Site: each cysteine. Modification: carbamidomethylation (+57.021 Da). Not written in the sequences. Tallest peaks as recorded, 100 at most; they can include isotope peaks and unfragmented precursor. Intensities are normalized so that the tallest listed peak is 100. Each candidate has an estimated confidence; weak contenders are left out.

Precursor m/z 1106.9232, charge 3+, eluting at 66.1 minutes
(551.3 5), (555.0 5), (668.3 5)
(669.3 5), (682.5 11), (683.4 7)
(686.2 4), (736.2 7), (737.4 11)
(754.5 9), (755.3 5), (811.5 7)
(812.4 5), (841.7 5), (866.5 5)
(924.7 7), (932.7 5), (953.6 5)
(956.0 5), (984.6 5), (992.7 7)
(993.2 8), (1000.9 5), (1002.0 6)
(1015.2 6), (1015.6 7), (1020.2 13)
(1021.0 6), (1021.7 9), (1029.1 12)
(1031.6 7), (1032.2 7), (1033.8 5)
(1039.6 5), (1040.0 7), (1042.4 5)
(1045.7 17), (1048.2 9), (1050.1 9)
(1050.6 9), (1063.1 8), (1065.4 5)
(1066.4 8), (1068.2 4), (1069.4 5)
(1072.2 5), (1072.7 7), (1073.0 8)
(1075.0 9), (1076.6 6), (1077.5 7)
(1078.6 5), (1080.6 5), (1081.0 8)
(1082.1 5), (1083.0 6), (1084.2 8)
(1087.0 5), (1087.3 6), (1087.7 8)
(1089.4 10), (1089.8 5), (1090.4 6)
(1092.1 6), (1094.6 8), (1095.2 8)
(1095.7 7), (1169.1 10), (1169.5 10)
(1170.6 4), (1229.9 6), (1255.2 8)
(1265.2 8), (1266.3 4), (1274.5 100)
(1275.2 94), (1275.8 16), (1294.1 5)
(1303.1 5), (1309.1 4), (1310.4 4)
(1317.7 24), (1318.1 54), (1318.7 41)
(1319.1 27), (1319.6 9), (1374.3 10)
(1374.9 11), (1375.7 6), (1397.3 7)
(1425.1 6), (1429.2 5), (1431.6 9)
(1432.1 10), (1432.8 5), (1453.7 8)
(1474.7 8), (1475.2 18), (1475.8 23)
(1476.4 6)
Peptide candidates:
1. VSALSNLSPLLGQNQDTNEGVEKIEPIPSIR: 90%
Modified residues: none; Formula: C143H240N40O50; Calculated monoisotopic mass: 3317.7467 Da; Precursor error: +0.3 ppm; Cleavages seen: 8 of 30; Measured neutral mass: 3317.748 Da; Order not shown by the fragments: V1-L4, P9-L10, L11-I24, P26-R31
Identified fragments: 682.5: y6+, 683.4: y6+ M+1, 754.5: b8-H2O+, 811.5: y7+, 1020.2: y18++ or b20++, 1075.0: y19-H2O++, 1169.1: y21++, 1274.5: y23++, 1318.1: y24++, 1374.3: y25++, 1431.6: y26++, 1475.2: y27++

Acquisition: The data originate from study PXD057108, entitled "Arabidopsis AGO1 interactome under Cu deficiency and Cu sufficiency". Taxonomy: Arabidopsis thaliana. enzyme=trypsin. Peptides were fragmented with CID and the spectra were recorded on Orbitrap Fusion. The fragment scans are low resolution (about ±0.5 m/z).